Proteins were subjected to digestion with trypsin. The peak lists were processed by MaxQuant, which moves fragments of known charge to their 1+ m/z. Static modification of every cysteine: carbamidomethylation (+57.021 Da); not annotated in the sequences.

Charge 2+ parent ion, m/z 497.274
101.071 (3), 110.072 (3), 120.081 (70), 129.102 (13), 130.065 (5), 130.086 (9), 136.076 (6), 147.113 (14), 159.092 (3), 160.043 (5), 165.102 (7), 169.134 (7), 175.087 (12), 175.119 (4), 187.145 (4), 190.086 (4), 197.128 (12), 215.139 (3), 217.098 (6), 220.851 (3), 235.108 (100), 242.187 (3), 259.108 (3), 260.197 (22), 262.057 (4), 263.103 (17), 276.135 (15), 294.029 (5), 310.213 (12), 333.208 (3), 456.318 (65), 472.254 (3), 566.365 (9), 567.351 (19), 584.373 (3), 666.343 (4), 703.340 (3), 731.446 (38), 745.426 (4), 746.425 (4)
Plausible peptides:
  DFFQPVLK - 99%
Elemental formula: C49H72N10O12
Monoisotopic mass: 992.5331 Da
Precursor neutral mass: 992.533 Da
Ion assignments: 147.113 (y1+), 260.197 (y2+), 456.318 (y4+), 584.373 (y5+), 731.446 (y6+), 263.103 (b2+), 129.102 (y1-H2O+), 130.086 (y1-NH3+), 242.187 (y2-H2O+), 567.351 (y5-NH3+), 235.108 (a2+), 169.134 (internal PV-CO), 197.128 (internal PV), 276.135 (internal FQ), 310.213 (internal PVL), 472.254 (internal FQPV), 101.071 (imm Q), 120.081 (imm F)